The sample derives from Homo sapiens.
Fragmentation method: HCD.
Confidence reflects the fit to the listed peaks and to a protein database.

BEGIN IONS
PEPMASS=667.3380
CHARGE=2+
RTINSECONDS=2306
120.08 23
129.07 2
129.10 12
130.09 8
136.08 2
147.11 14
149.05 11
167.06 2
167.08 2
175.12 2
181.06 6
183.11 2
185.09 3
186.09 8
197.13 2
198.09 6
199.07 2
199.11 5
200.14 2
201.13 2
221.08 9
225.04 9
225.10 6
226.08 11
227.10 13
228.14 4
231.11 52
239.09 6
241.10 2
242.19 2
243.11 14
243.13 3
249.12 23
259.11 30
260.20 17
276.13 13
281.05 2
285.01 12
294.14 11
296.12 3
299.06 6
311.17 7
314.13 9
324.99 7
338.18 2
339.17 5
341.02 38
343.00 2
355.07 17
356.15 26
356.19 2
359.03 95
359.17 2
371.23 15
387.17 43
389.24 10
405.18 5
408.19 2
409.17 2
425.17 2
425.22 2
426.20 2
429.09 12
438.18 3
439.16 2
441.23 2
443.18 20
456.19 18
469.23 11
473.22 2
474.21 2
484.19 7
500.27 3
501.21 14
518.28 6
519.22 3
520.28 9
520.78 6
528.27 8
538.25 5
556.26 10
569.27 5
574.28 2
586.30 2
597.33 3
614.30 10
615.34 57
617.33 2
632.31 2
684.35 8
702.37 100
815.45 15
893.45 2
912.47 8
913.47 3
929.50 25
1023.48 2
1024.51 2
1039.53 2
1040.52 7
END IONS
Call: EFQNISPEELK - 99%
Mods: none; Molecular formula: C59H92N14O21; Error: +4.0 ppm; From protein: Glia maturation factor gamma (GMFG, O60234); Position in protein: 48-58; Precursor neutral mass: 1332.661 Da; Order not fixed by the main ion series: E1-Q3
Peak assignments: 120.08 = Imm-F; 129.10 = y1-H2O; 130.09 = y1-NH3; 147.11 = y1; 167.08 = int SP-H2O; 183.11 = int IS-H2O; 185.09 = int SP; 199.11 = int PE-CO; 200.14 = int NI-CO; 201.13 = int IS; 227.10 = int PE; 228.14 = int NI; 242.19 = y2-H2O; 243.11 = int QN; 243.13 = int EL; 249.12 = a2; 259.11 = b2-H2O; 260.20 = y2; 276.13 = int FQ; 296.12 = int SPE-H2O; 314.13 = int SPE; 356.15 = int PEE; 371.23 = y3-H2O; 387.17 = b3-H2O; 389.24 = y3; 405.18 = b3; 443.18 = int SPEE; 469.23 = int PEEL; 500.27 = y4-H2O; 501.21 = b4-H2O; 518.28 = y4; 519.22 = b4; 520.28 = y9-H2O++; 597.33 = y5-H2O; 614.30 = b5-H2O; 615.34 = y5; 632.31 = b5; 684.35 = y6-H2O; 702.37 = y6; 815.45 = y7; 912.47 = y8-NH3; 929.50 = y8; 1039.53 = y9-H2O; 1040.52 = y9-NH3